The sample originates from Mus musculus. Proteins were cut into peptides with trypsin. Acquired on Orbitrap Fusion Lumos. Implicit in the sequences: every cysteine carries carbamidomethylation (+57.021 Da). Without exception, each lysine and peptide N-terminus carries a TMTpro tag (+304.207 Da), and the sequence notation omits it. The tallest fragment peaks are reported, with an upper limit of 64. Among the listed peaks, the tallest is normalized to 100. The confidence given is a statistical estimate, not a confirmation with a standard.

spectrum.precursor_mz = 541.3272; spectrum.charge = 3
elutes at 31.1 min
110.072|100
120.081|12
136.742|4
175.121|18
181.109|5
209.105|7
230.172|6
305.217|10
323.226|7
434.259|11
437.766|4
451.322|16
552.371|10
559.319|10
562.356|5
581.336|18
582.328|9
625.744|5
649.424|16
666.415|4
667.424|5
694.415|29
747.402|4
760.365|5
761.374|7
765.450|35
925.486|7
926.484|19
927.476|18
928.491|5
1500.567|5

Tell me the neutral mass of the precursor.
The expression (m/z − 1.00728) × 3 evaluates to 1620.960 Da.

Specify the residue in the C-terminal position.
Lysine [K].

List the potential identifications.
EFLAHAPTK, probability 99%

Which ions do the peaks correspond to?
110.072: Imm-H, 120.081: Imm-F, 181.109: internal-AH-CO, 209.105: internal-AH, 305.217: cleaved tag, 434.259: b1, 451.322: y1, 552.371: y2, 649.424: y3, 666.415: a3, 694.415: b3, 765.450: b4

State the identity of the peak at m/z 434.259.
The peak at m/z 434.259 is assigned to b1, which represents the first residue (E), charge 1+.

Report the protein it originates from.
Retinitis pigmentosa 9 protein homolog (rp9, P97762), residues 74 to 82.

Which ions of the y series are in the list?
y1, y2 and y3.